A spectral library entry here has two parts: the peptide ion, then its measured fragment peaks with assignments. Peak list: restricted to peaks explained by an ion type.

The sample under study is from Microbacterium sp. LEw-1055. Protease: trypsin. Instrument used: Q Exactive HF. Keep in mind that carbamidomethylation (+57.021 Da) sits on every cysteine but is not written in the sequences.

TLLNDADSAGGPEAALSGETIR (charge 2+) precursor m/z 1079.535
175.119 46 y1
187.144 79 a2
215.139 95 b2
228.134 11 internal LN
230.077 9 internal ND
301.115 8 internal NDA
328.224 9 b3
343.159 33 internal LND
389.248 27 y3
416.139 24 internal NDAD
575.317 11 y5
662.344 32 y6
775.427 30 y7
846.472 29 y8
917.503 14 y9
1143.583 41 y11
1200.612 37 y12
1257.643 100 y13
1328.681 29 y14
1415.706 42 y15
1530.738 29 y16
Confidence: almost certain, 99%

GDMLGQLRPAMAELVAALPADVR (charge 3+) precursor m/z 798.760
169.096 9 internal PA
175.119 17 y1
201.086 3 internal AE
242.150 2 internal QL
274.187 100 y2
284.124 8 internal PAD
304.096 11 b3
371.173 2 internal PAMA
557.306 35 y5
670.388 16 y6
741.425 24 y7
812.461 34 y8
871.443 7 b8
911.530 15 y9
1241.608 3 b12
1370.664 16 b13
1483.740 4 b14
Confidence: almost certain, 99%

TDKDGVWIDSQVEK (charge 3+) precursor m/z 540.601
129.102 91 y1-H2O
130.086 10 y1-NH3
147.113 24 y1
159.091 100 immonium W
216.097 15 internal SQ
276.153 11 y2
331.125 14 internal DSQ
375.222 8 y3
590.312 14 y5
616.292 14 b6
705.340 35 y6
818.426 13 y7
Confidence: almost certain, 99%

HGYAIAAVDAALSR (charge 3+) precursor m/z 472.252
110.072 68 immonium H
112.087 21 immonium R-NH3
175.119 100 y1
195.087 26 b2
429.189 24 b4
517.310 78 y5
542.264 33 b5
613.308 25 b6
632.334 37 y6
731.412 28 y7
Confidence: almost certain, 99%